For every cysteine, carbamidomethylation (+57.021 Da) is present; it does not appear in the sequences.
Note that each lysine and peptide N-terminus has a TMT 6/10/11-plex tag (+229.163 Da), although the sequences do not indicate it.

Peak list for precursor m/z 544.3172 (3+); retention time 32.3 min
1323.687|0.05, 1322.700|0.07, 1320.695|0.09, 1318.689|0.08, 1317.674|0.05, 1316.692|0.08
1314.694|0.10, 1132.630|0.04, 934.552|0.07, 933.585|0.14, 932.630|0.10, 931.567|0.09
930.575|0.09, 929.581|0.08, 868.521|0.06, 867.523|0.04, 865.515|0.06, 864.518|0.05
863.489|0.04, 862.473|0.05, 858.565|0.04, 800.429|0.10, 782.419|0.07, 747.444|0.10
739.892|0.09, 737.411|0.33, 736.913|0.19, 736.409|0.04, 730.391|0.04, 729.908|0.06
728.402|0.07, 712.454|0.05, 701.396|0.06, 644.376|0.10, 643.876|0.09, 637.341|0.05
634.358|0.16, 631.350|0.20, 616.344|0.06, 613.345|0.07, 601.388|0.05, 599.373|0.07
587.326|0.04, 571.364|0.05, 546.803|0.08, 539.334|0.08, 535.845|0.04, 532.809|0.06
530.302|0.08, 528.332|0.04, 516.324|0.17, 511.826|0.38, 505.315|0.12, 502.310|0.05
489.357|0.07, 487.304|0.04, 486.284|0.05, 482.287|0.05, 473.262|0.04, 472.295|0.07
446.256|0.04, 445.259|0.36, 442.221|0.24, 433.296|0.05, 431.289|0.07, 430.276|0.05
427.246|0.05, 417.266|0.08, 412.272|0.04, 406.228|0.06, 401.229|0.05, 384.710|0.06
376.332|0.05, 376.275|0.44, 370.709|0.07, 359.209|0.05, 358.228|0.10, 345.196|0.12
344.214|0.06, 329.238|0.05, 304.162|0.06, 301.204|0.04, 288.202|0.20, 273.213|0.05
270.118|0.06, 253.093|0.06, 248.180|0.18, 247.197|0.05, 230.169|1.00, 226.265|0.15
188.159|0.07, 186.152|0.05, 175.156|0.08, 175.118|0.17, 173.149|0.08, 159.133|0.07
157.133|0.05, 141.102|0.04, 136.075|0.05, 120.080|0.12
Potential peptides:
1. DFKNEYK [90%]
PTMs: only the fixed ones | Molecular formula: C67[13C]12H122N13[15N]3O20 | Share of listed intensity explained: 23% | Bonds covered: 5 of 6 | From protein: DnaJ homolog subfamily B member 14 (DNAJB14, Q8TBM8) | Location: 303-309 | Neutral mass: 1629.930 Da | Order not shown by the fragments: F2-K3
Annotated peaks:
120.08 imm. F
136.08 imm. Y
230.17 whole tag
345.20 b1
376.28 y1
482.29 b4 2+
539.33 y2
546.80 b5 2+
643.88 y6 2+
644.38 y6 2+ isotope
782.42 y4

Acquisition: Sample source (organism): Homo sapiens. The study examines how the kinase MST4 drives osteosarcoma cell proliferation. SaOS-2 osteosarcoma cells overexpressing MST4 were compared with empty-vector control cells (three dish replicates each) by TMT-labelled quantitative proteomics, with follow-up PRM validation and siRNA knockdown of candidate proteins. Sample conditions: strain: SaOS-2; material: osteosarcoma cells; tmt mix: MST4 overexpression and empty vector control, three replicates each. The proteins had been digested by trypsin. Run on Orbitrap Fusion, fragmented with HCD.